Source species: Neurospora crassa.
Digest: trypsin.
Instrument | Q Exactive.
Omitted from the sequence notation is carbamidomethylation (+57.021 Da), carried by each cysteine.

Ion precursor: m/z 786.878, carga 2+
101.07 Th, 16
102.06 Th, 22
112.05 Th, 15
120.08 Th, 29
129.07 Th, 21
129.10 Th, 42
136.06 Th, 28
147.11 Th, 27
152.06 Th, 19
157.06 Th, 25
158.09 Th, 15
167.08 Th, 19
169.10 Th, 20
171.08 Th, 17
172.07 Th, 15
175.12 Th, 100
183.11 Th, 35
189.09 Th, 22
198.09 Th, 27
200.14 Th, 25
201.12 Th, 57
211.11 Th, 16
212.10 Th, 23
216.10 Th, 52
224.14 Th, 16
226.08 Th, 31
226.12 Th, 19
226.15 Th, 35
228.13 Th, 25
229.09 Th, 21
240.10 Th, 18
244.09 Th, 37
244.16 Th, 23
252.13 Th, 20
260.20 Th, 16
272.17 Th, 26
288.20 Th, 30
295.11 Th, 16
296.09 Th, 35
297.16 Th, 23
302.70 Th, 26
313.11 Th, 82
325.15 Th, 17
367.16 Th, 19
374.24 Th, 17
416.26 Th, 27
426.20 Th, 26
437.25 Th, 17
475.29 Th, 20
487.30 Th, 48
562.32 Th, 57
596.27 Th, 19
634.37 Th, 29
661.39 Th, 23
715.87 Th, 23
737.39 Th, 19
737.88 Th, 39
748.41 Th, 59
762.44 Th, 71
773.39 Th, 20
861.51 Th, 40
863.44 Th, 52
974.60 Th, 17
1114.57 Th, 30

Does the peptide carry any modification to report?
Yes, this peptide carries phosphorylation on S3.

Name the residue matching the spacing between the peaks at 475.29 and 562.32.
The distance between the peaks is 87.03, which fits the residue mass of serine (S), 87.03.

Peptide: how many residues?
Length: 14 residues.

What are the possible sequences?
STS(ph)QDLVTVSTNLK, probability 85%; else ST(ph)SQDLVTVSTNLK, probability 10%; else S(ph)TSQDLVTVSTNLK, probability 5%
The fragments leave the site open.

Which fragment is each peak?
101.07 [immonium Q], 129.10 [y1-H2O], 147.11 [y1], 171.08 [b2-H2O], 189.09 [b2], 260.20 [y2], 374.24 [y3], 475.29 [y4], 562.32 [y5], 661.39 [y6], 737.88 [prec-H3PO4^2], 762.44 [y7], 861.51 [y8], 974.60 [y9]

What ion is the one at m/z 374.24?
m/z 374.24 is labelled y3, which refers to the last 3 residues (NLK), charge 1+.

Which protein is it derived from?
TORC1 subunit TCO89 (NCU04795, Q7S6P0), residues 111 to 124.

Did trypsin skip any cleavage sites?
Count: 0.

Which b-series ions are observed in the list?
b2.